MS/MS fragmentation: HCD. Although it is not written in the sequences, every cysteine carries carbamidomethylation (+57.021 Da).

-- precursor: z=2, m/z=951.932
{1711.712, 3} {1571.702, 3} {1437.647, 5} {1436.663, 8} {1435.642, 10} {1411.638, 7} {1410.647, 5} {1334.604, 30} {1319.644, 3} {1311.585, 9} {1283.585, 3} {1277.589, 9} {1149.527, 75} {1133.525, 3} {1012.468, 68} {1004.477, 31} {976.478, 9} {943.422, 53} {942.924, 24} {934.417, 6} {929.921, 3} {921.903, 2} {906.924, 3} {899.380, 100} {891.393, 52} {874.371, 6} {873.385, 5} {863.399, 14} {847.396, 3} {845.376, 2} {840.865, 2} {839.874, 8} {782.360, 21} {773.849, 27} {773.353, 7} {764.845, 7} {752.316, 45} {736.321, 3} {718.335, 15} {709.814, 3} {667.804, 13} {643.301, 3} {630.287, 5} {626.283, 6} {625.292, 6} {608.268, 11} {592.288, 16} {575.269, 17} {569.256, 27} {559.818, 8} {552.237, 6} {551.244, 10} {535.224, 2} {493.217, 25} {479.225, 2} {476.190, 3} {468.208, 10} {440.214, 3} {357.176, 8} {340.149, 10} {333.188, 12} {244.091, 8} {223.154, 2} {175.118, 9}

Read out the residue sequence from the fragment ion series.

The precursor appears at m/z 951.932 with charge 2+; its neutral mass is 1901.849 Da.

y series read C-terminus first; origin at water plus a proton (19.018):
y1 175.118: +156.100 = R
y3 333.188: +158.070 = a gap (could be A + S, or G + T, in either order)
y4 493.217: +160.029 = C(+57.02)
y5 592.288: +99.071 = V
y6 752.316: +160.028 = C(+57.02)
y7 899.380: +147.064 = F
y8 1012.468: +113.088 = L/I
y9 1149.527: +137.059 = H
y10 1277.589: +128.062 = Q
y11 1334.604: +57.015 = G
y12 1435.642: +101.038 = T
From: last y ion; to: whole peptide (MH+); difference: 467.21 = residues not identified by this step

The b series goes from the N-terminus, and its starting value is a proton (1.007):
b? 340.149: +339.142 = residues not identified by this step
b? 468.208: +128.059 = Q
b? 569.256: +101.048 = T
b? 626.283: +57.027 = G
b? 891.393: +265.110 = a gap (could be H + Q, in either order)
b? 1004.477: +113.084 = L/I
b? 1311.585: +307.108 = a gap (could be C(+57.02) + F, in either order)
b? 1410.647: +99.062 = V

Combined: <339.142>QTGQHLFCVC<158.070>R. These steps give only the mass of each gap. Any L could be I.

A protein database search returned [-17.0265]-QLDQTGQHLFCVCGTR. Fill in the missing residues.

Gap 339.142 -> [-17.0265]-QLD (339.143)
Gap 158.070 -> GT (158.069)
The peptide's calculated mass is 1901.851 Da.

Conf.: confident, 99%
Marked peaks:
- 899.380: y(7)
- 1149.527: y(9)
- 1012.468: y(8)
- 943.422: precursor-NH3(2+)
- 891.393: b(8)
- 752.316: y(6)
- 1004.477: b(9)
- 1334.604: y(11)
- 773.849: y(13)-NH3(2+)
- 569.256: b(5)
- 493.217: y(4)
- 942.924: precursor-H2O(2+)
- 782.360: y(13)(2+)
- 575.269: y(9)(2+)
- 592.288: y(5)
- 718.335: y(12)(2+)
- 863.399: a(8)
- 667.804: y(11)(2+)
- 333.188: y(3)
- 608.268: b(6)-H2O
- 468.208: b(4)
- 551.244: b(5)-H2O
- 340.149: b(3)
- 1435.642: y(12)
- 976.478: a(9)
- 1277.589: y(10)
- 1311.585: b(11)
- 175.118: y(1)
- 244.091: internal-DQ
- 357.176: internal-LDQ
- 839.874: y(14)(2+)
- 773.353: y(13)-H2O(2+)
- 626.283: b(6)
- 874.371: b(8)-NH3
- 873.385: b(8)-H2O
- 1410.647: b(12)
- 630.287: y(10)-H2O(2+)
- 709.814: y(12)-NH3(2+)
- 476.190: y(4)-NH3
- 736.321: b(7)-H2O
- 1133.525: b(10)-H2O
- 440.214: a(4)
- 1283.585: a(11)
- 1711.712: b(15)-NH3